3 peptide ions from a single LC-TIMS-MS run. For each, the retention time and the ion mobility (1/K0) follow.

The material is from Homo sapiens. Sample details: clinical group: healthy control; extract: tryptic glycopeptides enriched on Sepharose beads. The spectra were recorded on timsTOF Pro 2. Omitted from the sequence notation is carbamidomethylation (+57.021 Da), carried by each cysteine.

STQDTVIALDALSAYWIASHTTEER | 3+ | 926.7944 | 21.8 min | 1.200
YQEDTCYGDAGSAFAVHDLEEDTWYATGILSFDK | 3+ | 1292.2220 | 21.4 min | 1.142
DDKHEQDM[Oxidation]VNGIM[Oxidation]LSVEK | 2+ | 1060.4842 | 10.9 min | 1.161